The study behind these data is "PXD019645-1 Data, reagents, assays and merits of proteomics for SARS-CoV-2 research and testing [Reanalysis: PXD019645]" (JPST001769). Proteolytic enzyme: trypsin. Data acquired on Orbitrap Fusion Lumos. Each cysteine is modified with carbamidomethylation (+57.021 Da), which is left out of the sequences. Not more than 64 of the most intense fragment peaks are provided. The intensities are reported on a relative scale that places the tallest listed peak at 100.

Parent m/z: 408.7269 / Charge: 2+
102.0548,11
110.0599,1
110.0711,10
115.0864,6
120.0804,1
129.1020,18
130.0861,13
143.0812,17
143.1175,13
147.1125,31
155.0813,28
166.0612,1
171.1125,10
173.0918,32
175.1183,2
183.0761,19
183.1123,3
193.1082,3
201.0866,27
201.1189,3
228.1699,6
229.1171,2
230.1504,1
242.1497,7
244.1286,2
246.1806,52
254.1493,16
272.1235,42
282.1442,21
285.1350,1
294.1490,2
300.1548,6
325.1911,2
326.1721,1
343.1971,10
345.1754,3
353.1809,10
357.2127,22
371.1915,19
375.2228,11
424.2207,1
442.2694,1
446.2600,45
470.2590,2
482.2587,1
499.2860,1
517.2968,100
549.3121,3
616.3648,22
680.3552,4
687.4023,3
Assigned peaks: 102.0548 -> a_1; 115.0864 -> int AA-CO; 129.1020 -> y_1-H2O; 130.0861 -> y_1-NH3; 143.0812 -> int AA; 143.1175 -> int AV-CO; 147.1125 -> y_1; 171.1125 -> int AV; 173.0918 -> a_2; 183.0761 -> b_2-H2O; 201.0866 -> b_2; 228.1699 -> y_2-H2O; 229.1171 -> int EV; 242.1497 -> int AVA; 246.1806 -> y_2; 272.1235 -> int AAE; 282.1442 -> b_3-H2O; 300.1548 -> b_3; 343.1971 -> a_4; 353.1809 -> b_4-H2O; 357.2127 -> y_3-H2O; 371.1915 -> b_4; 375.2228 -> y_3; 424.2207 -> b_5-H2O; 446.2600 -> y_4; 499.2860 -> y_5-H2O; 517.2968 -> y_5; 616.3648 -> y_6; 687.4023 -> y_7
Assignment: EAVAAEVK, probability 0.99
Explained intensity: 86%
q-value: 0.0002
Precursor neutral mass: 815.439 Da